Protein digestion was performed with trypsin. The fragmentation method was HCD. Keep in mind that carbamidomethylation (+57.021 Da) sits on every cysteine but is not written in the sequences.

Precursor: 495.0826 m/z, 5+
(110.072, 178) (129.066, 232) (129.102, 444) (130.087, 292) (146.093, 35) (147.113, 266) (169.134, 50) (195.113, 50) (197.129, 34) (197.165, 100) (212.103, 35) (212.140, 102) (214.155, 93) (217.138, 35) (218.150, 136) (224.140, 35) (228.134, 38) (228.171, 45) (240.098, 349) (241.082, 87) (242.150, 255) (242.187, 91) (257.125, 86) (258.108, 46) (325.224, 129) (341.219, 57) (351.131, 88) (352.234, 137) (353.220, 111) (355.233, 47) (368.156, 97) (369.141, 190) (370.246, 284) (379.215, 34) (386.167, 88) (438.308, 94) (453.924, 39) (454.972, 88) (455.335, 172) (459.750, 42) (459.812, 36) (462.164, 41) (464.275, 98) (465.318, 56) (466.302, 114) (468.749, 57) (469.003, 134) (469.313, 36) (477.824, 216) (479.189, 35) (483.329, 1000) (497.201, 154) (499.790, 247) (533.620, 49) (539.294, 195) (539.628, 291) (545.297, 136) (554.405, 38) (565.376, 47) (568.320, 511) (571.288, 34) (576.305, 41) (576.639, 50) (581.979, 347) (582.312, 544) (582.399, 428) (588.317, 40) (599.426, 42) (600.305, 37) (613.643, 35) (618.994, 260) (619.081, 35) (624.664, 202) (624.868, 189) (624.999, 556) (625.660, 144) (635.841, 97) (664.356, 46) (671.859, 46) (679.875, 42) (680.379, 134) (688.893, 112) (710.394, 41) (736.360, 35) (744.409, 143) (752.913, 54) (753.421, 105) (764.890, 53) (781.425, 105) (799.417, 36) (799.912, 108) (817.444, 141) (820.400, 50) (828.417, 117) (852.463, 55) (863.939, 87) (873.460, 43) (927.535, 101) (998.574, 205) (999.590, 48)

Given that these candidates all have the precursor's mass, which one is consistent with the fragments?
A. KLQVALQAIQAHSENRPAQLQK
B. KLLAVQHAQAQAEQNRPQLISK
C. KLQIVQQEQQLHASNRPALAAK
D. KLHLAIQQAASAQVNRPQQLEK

It is C, KLQIVQQEQQLHASNRPALAAK. Matching the b and y ions to the spectrum gives 4 for A, 2 for B, 18 for C and 2 for D.

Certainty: 0.99
Annotation: 110.072 imm(H), 129.102 y1-H2O, 130.087 y1-NH3, 147.113 y1, 214.155 LQ-CO internal, 218.150 y2, 228.134 VQ internal, 240.098 QE-H2O internal, 242.150 LQ internal, 242.187 b2, 257.125 QQ internal, 258.108 QE internal, 341.219 QIV internal, 352.234 b3-H2O, 353.220 b3-NH3, 355.233 LQI internal, 368.156 QQE-H2O internal, 370.246 b3, 379.215 y11^3, 386.167 QQE internal, 455.335 a4, 464.275 y9^2, 465.318 b4-H2O, 466.302 b4-NH3, 483.329 b4, 499.790 y10^2, 545.297 y15^3, 554.405 a5, 565.376 b5-NH3, 568.320 y11^2, 582.399 b5, 624.868 y12^2, 680.379 y13-NH3^2, 688.893 y13^2, 744.409 y14-NH3^2, 752.913 y14^2, 817.444 y15^2, 873.460 b15^2, 927.535 y9, 998.574 y10